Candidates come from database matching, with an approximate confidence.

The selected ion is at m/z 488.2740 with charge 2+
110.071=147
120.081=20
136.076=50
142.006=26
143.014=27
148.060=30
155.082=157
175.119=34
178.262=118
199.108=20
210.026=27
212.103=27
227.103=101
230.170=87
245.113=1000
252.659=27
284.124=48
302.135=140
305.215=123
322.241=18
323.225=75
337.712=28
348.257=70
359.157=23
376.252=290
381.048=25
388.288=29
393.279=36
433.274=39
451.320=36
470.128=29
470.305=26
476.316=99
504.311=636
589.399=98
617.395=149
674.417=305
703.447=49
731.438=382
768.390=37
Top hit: (tmtpro)-AQIGGPE
How sure: 0.99
Modifications: a TMTpro tag on the N-terminus | Chemical formula: C36[13C]7H71N9[15N]2O14 | Intensity explained: 79% | Protein match: Heat shock protein beta-1 (Hspb1, P14602) | Protein's organism: Mus musculus | Peptide ends: one end was not made by the enzyme | Order not fixed by the main ion series: none
Fragment assignments:
110.071=147 <?>
120.081=20 <?>
136.076=50 <?>
142.006=26 <?>
143.014=27 <?>
148.060=30 <y1>
155.082=157 <int(GP)>
175.119=34 <?>
178.262=118 <?>
199.108=20 <?>
210.026=27 <?>
212.103=27 <int(GGP)>
227.103=101 <y2-H2O>
230.170=87 <?>
245.113=1000 <y2>
252.659=27 <?>
284.124=48 <y3-H2O>
302.135=140 <y3>
305.215=123 <tag ion>
322.241=18 <?>
323.225=75 <?>
337.712=28 <?>
348.257=70 <a1>
359.157=23 <y4>
376.252=290 <b1>
381.048=25 <?>
388.288=29 <?>
393.279=36 <?>
433.274=39 <?>
451.320=36 <?>
470.128=29 <?>
470.305=26 <?>
476.316=99 <a2>
504.311=636 <b2>
589.399=98 <a3>
617.395=149 <b3>
674.417=305 <b4>
703.447=49 <a5>
731.438=382 <b5>
768.390=37 <?>

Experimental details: Sampled organism(s): Mus musculus. Experimental condition: material: heart. The protein sample was treated with trypsin for digestion. MS2 spectra: HCD, acquired on Orbitrap Fusion Lumos.